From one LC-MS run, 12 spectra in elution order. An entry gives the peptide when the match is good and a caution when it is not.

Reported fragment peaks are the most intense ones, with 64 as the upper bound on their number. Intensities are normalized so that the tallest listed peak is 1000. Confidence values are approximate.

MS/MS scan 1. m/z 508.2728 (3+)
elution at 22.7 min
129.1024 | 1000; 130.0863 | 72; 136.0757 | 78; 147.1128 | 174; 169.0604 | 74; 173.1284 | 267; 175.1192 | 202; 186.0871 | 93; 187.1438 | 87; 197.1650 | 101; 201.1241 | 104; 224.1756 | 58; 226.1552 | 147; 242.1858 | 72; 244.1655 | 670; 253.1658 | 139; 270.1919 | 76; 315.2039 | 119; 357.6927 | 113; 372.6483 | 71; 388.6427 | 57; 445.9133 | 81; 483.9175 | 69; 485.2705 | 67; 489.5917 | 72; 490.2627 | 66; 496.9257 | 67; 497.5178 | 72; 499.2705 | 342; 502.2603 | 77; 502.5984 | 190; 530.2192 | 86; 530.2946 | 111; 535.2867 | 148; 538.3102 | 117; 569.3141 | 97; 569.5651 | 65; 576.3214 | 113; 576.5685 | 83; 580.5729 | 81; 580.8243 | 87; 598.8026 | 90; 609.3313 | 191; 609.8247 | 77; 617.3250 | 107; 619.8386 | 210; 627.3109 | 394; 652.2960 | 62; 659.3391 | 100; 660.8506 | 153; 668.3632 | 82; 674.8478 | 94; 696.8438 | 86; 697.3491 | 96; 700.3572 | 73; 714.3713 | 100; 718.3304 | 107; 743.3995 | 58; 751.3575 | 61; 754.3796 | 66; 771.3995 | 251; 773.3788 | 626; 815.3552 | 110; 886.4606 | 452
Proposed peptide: LRGPGGPR[Methyl]GGPSGGMR (confidence 0.40)
Assignments:
627.3109,y14^2
175.1192,y1
609.3313,b14^2
502.5984,p-17^3
253.1658,b2-17
538.3102,b6
718.3304,y8
697.3491,y15-17^2 iso1
674.8478,b15^2
598.8026,y13^2
580.8243,b13^2
696.8438,y15-17^2
502.2603,p-18^3
270.1919,b2

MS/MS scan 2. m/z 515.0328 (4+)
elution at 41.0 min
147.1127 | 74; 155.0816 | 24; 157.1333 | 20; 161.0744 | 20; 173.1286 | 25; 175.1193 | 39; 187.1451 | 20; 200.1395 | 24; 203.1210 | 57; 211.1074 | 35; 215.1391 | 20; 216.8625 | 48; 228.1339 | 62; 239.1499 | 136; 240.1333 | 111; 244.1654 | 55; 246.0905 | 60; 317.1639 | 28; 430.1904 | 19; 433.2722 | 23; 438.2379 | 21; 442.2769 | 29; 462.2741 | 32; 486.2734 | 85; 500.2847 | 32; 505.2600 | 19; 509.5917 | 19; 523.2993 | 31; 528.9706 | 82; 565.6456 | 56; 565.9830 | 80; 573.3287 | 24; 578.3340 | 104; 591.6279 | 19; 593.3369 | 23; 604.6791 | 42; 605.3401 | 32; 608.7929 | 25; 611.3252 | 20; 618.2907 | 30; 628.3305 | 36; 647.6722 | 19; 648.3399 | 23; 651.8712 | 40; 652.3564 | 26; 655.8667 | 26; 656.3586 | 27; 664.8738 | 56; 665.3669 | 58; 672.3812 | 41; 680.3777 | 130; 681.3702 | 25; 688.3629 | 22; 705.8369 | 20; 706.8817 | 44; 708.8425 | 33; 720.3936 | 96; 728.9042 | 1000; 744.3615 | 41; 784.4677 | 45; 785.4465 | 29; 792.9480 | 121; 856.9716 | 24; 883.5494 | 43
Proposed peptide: GGMVQKPGFGVGR[Methyl]GITTPRQ (confidence 0.20) / GGMVQKPGFGVGRGITTPR[Methyl]Q (confidence 0.20)
Assignments (best match):
728.9042,y14^2
680.3777,y13^2
792.9480,y15^2
578.3340,y11^2
720.3936,y14-17^2
486.2734,y14^3
528.9706,y15^3
228.1339,VQ internal
246.0905,b3
604.6791,y17^3
651.8712,y12^2
500.2847,y9^2
442.2769,R[Methyl]GIT internal
155.0816,PG internal
200.1395,VQ-28 internal
856.9716,y16^2
187.1451,IT-28 internal
215.1391,IT internal

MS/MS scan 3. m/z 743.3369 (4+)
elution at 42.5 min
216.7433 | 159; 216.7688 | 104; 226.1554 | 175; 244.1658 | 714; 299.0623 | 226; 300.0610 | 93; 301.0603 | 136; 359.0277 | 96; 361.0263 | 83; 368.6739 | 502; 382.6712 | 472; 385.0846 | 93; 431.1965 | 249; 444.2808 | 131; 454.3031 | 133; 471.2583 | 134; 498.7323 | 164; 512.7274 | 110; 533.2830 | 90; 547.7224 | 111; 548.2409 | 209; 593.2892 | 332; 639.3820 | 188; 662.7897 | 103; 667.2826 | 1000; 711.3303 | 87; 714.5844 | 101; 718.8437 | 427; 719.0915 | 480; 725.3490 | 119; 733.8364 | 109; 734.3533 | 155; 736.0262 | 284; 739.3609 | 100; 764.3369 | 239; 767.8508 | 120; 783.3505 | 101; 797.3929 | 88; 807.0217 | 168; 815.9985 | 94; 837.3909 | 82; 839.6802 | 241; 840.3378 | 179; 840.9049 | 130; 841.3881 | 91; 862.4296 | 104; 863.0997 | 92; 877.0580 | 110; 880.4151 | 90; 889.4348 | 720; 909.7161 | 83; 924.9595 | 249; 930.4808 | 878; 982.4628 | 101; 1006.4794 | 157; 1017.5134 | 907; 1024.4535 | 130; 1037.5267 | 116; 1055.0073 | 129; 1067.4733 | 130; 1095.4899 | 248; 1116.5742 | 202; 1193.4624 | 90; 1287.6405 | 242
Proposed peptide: YRDYS[Phospho]PPYAPSHQQYSSSHNAPLPK (confidence 0.95)
Share of listed intensity explained: 54% | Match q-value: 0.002 | Order not shown by the fragments: Y1-S5, H12-Y15, S16-H19, P22-L23, P24-K25
Assignments:
667.2826,b5-98
889.4348,y16^2
244.1658,y2
719.0915,p-98^4 iso1
382.6712,b6-98^2
718.8437,p-98^4
593.2892,y16^3
736.0262,y20^3
431.1965,b7-98^2
924.9595,y17^2
1095.4899,b9-98
839.6802,b21^3
764.3369,b6-98
548.2409,b9-98^2
639.3820,y6
226.1554,y2-18
1006.4794,y18^2
454.3031,y4
840.9049,y15^2
1024.4535,b8-98
1055.0073,y19^2
1037.5267,y10
512.7274,b8-98^2
815.9985,b20^3
880.4151,y16-18^2
1193.4624,b9
797.3929,y14^2
909.7161,b23^3

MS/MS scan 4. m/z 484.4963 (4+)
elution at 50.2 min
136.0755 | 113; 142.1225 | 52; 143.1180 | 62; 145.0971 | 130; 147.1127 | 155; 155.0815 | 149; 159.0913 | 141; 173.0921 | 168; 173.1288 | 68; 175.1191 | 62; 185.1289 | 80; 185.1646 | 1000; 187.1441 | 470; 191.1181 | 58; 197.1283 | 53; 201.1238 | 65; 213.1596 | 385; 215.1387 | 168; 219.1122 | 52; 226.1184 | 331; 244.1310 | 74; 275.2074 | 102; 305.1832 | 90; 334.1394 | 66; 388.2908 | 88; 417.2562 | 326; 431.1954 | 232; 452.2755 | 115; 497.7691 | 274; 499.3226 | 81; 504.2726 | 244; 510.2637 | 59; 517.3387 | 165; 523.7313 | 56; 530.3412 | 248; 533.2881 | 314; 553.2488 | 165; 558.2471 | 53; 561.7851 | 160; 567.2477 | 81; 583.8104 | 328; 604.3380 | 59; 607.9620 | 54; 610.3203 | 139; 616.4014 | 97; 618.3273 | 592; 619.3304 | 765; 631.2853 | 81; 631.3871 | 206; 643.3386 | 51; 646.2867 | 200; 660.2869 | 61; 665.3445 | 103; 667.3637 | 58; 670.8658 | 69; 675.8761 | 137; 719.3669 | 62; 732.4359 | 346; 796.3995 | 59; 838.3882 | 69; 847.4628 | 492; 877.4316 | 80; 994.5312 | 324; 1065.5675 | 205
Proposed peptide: LTSVHENLNSWVELKK and a calcium ion in place of two protons (+37.947 Da), position not fixed by the fragments (confidence 0.75)
Assignments:
187.1441,a2
215.1387,b2
517.3387,y4
147.1127,y1
159.0913,imm(W)
275.2074,y2
616.4014,y5
388.2908,y3
499.3226,y4-18
567.2477,b10^2
660.2869,b11^2
523.7313,b9^2
607.9620,y15^3
197.1283,b2-18
558.2471,b10-18^2

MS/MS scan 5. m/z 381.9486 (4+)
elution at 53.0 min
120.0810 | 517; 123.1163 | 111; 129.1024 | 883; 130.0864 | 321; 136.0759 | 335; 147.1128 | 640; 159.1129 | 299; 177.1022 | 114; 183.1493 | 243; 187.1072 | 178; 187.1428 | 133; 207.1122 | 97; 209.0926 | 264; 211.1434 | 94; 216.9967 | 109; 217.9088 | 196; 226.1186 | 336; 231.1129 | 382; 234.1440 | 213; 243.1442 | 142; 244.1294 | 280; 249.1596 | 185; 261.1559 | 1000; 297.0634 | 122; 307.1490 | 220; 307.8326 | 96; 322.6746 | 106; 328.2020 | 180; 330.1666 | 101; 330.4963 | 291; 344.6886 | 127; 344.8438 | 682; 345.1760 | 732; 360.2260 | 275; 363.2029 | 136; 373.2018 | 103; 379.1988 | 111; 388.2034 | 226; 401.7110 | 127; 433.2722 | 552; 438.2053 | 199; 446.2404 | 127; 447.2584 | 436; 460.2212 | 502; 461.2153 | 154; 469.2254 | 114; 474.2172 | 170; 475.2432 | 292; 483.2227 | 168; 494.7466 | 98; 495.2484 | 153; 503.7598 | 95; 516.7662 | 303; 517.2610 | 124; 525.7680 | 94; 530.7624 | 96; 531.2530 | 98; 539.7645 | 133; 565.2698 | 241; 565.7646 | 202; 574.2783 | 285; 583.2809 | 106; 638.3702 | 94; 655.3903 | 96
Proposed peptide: EFNPTKPLLSVNK with a calcium ion in place of two protons (+37.947 Da) (unlocalised) (confidence 0.40)
Assignments:
261.1559,y2
129.1024,y1-18
147.1128,y1
120.0810,imm(F)
460.2212,FNPT internal
447.2584,y4
130.0864,y1-17
574.2783,b10-18^2
244.1294,y2-17
360.2260,y3
474.2172,b8-18^2
483.2227,b8^2
243.1442,y2-18
539.7645,b9^2
583.2809,b10^2
531.2530,b9-17^2
530.7624,b9-18^2

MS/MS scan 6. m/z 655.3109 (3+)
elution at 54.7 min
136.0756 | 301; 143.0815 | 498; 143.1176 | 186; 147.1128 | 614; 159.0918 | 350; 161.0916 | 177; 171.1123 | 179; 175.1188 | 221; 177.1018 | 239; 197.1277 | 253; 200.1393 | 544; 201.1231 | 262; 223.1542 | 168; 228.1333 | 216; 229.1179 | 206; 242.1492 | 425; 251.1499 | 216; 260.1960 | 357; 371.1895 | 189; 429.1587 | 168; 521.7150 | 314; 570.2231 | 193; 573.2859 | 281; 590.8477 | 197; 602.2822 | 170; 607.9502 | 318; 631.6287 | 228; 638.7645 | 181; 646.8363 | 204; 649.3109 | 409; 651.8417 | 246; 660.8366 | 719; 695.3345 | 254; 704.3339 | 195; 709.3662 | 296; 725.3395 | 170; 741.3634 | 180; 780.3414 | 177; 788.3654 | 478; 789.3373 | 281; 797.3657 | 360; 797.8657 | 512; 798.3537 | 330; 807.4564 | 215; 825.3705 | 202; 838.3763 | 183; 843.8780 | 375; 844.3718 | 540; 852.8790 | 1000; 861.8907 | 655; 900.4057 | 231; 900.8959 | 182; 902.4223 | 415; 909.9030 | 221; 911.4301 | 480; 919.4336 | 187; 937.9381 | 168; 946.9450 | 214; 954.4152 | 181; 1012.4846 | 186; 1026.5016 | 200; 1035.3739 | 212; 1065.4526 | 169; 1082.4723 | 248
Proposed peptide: AAVEWFDGKDFQGSKLK plus a calcium ion in place of two protons (+37.947 Da), site not determined (confidence 0.90)
Assignments:
852.8790,b15^2
861.8907,y14^2
147.1128,y1
844.3718,b15-17^2
797.8657,y13^2 iso1
143.0815,b2
911.4301,y15^2
788.3654,y13-18^2
242.1492,b3
902.4223,y15-18^2
649.3109,p-18^3
843.8780,b15-18^2
797.3657,y13^2
260.1960,y2
159.0918,imm(W)
607.9502,y15^3
521.7150,b9^2
201.1231,VE-28 internal
695.3345,y12-18^2
900.4057,b16-18^2
631.6287,y16^3
807.4564,y7
946.9450,y16^2
229.1179,VE internal
704.3339,b6
570.2231,b10-18^2
371.1895,b4
143.1176,AV-28 internal
900.8959,b16-17^2
171.1123,AV internal
937.9381,y16-18^2

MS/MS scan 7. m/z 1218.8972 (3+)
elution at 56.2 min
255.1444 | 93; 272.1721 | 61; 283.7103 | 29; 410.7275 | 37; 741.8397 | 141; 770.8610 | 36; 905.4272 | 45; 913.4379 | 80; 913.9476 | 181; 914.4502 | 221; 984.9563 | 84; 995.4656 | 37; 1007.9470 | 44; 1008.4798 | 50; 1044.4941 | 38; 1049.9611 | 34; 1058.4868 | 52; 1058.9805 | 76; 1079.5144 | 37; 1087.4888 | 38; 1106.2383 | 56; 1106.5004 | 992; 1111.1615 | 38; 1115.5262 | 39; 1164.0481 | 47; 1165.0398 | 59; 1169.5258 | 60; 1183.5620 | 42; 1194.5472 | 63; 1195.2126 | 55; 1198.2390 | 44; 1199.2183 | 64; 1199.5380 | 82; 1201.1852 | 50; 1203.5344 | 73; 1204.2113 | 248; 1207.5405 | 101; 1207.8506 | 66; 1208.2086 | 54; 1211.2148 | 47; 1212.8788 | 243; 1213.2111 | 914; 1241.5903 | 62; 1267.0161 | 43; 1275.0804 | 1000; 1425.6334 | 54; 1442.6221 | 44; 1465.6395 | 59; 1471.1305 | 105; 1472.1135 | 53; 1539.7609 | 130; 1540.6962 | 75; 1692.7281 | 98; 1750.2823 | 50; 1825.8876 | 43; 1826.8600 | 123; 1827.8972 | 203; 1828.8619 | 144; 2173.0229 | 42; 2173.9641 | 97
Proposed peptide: GPANGFR[Methyl]GGYDGYRPSFSNTPNSGYSQSQFTAPR (confidence 0.30)
Assignments:
1275.0804,y23^2
1106.5004,b11
1213.2111,p-17^3
1212.8788,p-18^3
741.8397,b14^2
1207.5405,b23^2
255.1444,y2-17
1058.9805,b20^2 iso1
1241.5903,y11
272.1721,y2
1165.0398,y21^2
1465.6395,b14-17
1425.6334,y13-17
1058.4868,b20^2
1164.0481,b22^2
1007.9470,b19^2
1442.6221,y26^2
2173.0229,y20
1049.9611,b20-17^2

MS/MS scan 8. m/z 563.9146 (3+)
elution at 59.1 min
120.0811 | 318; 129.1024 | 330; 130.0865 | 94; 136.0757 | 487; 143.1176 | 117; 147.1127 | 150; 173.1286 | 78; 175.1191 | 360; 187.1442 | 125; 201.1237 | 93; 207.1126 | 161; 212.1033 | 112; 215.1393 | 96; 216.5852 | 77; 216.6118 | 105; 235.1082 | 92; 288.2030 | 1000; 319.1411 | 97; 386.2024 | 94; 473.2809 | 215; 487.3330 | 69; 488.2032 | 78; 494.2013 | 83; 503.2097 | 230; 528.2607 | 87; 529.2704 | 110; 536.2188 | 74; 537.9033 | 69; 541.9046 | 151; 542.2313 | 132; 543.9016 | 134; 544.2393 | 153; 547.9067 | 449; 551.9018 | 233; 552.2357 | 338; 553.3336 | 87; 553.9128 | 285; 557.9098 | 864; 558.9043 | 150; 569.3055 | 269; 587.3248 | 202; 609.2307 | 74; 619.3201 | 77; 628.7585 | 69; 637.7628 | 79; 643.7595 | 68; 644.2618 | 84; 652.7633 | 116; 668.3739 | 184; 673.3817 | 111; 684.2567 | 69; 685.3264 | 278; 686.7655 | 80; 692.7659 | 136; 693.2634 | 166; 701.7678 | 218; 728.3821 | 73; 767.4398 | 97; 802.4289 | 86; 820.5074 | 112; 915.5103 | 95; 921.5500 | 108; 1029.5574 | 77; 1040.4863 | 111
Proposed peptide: unassigned

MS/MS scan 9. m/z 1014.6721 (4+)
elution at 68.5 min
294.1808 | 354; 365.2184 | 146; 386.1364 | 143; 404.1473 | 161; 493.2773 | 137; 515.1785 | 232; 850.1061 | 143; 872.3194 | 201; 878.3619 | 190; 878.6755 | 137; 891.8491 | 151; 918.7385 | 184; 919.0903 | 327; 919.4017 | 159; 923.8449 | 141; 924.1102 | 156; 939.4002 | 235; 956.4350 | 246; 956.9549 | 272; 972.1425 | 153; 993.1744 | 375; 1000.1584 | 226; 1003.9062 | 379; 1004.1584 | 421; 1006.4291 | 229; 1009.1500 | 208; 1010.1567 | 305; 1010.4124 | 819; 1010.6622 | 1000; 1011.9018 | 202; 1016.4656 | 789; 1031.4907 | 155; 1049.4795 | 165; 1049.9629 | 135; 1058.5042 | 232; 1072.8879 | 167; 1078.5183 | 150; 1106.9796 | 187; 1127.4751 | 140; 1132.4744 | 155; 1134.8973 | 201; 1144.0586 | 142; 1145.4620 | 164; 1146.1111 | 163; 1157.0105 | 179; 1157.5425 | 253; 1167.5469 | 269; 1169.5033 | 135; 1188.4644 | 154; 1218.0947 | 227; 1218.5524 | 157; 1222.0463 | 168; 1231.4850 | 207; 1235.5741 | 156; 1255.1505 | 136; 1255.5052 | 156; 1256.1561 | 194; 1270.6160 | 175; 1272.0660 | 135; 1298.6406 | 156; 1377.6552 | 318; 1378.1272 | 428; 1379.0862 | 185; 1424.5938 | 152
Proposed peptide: METEQPEET[Phospho]FPNTETNGEFGKRPAEDMEEEQAFK (confidence 0.35) / MET[Phospho]EQPEETFPNTETNGEFGKRPAEDMEEEQAFK (confidence 0.25)
Assignments (best match):
1010.6622,p-17^4 iso1
1010.4124,p-17^4
294.1808,y2
1010.1567,p-18^4
956.4350,y16^2
878.3619,b22^3
918.7385,y24^3
1157.0105,y20^2
1049.4795,y18^2
1145.4620,b29^3
1255.5052,y10
1188.4644,b30^3
365.2184,y3
493.2773,y4
1272.0660,y22^2

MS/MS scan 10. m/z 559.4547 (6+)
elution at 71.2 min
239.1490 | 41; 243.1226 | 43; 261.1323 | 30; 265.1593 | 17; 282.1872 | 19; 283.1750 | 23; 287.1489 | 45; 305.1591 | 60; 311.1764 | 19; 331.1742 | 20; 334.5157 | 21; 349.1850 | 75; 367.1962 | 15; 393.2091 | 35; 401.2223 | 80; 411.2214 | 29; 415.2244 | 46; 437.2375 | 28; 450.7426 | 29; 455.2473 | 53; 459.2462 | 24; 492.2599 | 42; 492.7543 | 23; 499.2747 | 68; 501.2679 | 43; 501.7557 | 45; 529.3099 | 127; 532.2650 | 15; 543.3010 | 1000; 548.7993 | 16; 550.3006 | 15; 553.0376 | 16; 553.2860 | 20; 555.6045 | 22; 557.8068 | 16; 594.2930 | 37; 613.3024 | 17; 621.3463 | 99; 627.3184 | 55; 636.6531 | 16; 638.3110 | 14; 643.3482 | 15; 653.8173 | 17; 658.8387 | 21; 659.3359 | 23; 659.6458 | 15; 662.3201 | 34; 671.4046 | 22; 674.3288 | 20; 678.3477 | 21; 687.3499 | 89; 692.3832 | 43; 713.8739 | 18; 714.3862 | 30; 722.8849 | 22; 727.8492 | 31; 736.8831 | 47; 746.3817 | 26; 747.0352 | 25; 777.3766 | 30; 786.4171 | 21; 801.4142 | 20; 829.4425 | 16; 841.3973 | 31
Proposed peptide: not identified

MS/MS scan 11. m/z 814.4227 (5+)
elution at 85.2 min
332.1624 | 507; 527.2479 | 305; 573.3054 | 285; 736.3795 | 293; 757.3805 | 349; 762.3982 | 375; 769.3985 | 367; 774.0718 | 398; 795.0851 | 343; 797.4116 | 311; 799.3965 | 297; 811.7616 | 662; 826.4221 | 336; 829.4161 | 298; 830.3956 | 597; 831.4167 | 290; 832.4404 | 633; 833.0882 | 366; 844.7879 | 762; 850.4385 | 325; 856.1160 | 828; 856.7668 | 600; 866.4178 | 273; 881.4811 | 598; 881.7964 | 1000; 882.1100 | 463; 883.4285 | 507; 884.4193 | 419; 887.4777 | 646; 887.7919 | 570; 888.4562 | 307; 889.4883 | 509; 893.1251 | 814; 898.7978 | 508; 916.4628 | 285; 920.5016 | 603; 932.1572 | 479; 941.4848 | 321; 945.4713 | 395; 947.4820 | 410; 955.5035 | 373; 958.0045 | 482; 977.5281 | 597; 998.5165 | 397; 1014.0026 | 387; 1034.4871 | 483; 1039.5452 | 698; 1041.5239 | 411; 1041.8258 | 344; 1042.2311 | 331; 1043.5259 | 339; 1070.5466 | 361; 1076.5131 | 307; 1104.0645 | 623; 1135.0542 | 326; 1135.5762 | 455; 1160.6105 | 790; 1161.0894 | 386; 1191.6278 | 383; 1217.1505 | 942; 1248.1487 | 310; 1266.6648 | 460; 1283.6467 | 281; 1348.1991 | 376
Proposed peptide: M[Oxidation]ALIQLGSVEEAIQ[Deamidated]ALIELHNHDLGENHHLRVSFSK as its M+2 isotope (confidence 0.80)
Assignments:
856.1160,y22^3
832.4404,y21^3
332.1624,b3
1041.5239,b10-17
945.4713,y16^2
1014.0026,y17^2
1191.6278,y20^2
1348.1991,y23^2
762.3982,y13^2
1070.5466,y18^2
1135.0542,y19^2
1248.1487,y21^2
888.4562,y15^2
573.3054,b5
1283.6467,y22^2

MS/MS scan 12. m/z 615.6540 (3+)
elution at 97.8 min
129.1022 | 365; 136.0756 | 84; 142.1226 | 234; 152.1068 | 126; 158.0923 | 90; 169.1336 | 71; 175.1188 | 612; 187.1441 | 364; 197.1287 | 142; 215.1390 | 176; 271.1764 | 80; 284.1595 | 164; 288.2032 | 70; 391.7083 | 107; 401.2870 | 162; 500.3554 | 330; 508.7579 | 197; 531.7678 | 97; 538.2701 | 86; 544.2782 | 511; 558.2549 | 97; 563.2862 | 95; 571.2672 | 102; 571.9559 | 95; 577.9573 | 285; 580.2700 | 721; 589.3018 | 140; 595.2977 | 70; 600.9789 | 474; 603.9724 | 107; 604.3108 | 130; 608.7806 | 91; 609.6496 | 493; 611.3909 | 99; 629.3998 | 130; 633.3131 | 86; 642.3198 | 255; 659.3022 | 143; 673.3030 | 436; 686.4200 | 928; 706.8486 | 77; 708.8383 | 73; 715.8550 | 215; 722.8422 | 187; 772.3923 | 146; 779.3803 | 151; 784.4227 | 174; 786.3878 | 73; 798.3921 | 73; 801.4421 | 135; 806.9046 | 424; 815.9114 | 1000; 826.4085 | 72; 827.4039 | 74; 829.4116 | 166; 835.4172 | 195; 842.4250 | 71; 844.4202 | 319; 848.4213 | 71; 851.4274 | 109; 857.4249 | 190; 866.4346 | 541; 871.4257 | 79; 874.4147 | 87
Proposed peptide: LTSLFPIAYDGEVLLR with a calcium ion in place of two protons (+37.947 Da) (unlocalised) (confidence 0.90)
Assignments:
815.9114,y14^2
686.4200,y6
175.1188,y1
866.4346,y15^2
544.2782,y14^3
609.6496,p-18^3
806.9046,y14-18^2
187.1441,a2
500.3554,y4
577.9573,y15^3
642.3198,y11^2
715.8550,y12^2
857.4249,y15-18^2
215.1390,b2
284.1595,b3-18
401.2870,y3
772.3923,y13^2
197.1287,b2-18
629.3998,y5
611.3909,y5-18
158.0923,y1-17
633.3131,y11-18^2
136.0756,imm(Y)
271.1764,y2-17
706.8486,y12-18^2
288.2032,y2

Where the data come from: The sample was obtained from Mus musculus. Conditions of this sample: strain: NRAS-mutated mouse melanoma cells; material: cultured melanoma cells; medium: HAM F-12 with 10% fetal bovine serum; extract: anti-ARAF immunoprecipitation, on-bead tryptic digest. Proteolysis: trypsin. Fragment spectra were generated by HCD and measured on Q Exactive HF-X.